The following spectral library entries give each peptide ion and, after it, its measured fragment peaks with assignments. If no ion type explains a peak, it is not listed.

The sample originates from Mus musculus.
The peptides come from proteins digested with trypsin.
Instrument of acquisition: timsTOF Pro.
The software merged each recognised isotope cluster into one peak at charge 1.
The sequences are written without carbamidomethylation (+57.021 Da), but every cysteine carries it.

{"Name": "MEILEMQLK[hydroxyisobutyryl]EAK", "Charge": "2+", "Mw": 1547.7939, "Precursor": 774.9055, "Mz": [233.094,329.181,347.191,374.173,459.260,487.255,561.323,616.299,674.407,747.342,785.443,802.465,875.399,933.505,988.484,1045.526,1062.548,1175.633,1202.623,1288.717,1417.759,1548.797], "rel_int": [19,12,47,173,31,90,121,144,99,69,17,154,44,339,57,11,379,270,16,251,39,999], "ann": ["a2","y3-H2O","y3","b3","a4","b4","y4","b5","y5","b6","y6-NH3","y6","b7","y7","b8","y8-NH3","y8","y9","b9","y10","y11","p"]}
Estimated confidence: 90%

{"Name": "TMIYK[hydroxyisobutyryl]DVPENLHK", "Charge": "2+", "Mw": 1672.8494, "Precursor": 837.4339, "Mz": [346.181,640.335,723.376,737.393,937.470,951.489,1165.624,1328.692,1441.771], "rel_int": [139,136,212,916,282,527,363,999,387], "ann": ["b3","y5","b5","y6","b7","y8","y9","y10","y11"]}
Estimated confidence: 90%